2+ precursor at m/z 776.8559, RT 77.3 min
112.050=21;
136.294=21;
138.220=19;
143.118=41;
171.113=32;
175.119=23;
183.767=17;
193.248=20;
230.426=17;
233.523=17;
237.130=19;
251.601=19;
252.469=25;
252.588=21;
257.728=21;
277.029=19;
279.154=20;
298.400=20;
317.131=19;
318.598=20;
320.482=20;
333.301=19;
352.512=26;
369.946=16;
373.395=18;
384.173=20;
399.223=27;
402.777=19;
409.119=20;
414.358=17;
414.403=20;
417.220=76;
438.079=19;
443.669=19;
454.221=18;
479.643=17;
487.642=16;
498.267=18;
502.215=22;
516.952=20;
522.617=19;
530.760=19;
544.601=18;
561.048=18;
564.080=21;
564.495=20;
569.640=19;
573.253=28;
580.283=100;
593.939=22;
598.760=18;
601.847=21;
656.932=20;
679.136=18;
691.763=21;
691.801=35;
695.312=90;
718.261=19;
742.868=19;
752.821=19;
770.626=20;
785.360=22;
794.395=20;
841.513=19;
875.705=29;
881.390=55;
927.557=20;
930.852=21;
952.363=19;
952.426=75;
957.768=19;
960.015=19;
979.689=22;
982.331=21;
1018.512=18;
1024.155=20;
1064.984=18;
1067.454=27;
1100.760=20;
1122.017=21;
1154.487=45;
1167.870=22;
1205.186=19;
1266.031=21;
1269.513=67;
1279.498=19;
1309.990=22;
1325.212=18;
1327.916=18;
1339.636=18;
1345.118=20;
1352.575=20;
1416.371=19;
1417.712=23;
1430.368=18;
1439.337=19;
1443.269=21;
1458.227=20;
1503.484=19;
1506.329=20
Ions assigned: 175.119 y1 +R | 417.220 y5 | 580.283 y6 +Y | 695.312 y7 +D | 881.390 y8 +W | 952.426 y9 +A | 1067.454 y10 +D | 1154.487 y11 +S | 1269.513 y12 +D | 691.801 y13²⁺ +L | 171.113 b2 +VA | 399.223 b4 +LD | 143.118 a2
Assignment: VALDSDAWDYGGAGR (0.99)
PTMs: none
Elemental formula: C67H97N19O24
Share of listed intensity explained: 29%
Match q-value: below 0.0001
Protein: 1,4-alpha-glucan branching enzyme (CHLRE_06g289850v5, A0A2K3DQ89)
Protein's organism: Chlamydomonas reinhardtii
Residues whose order the peaks leave open: V1-A2, G11-G14

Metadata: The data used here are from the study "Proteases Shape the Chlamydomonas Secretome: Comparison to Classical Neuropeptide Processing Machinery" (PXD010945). The sample comes from Chlamydomonas reinhardtii. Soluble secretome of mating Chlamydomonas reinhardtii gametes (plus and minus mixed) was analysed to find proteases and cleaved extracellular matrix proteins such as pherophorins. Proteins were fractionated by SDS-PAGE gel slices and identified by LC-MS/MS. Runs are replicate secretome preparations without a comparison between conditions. The proteins had been digested by trypsin. These spectra were measured on Orbitrap Fusion.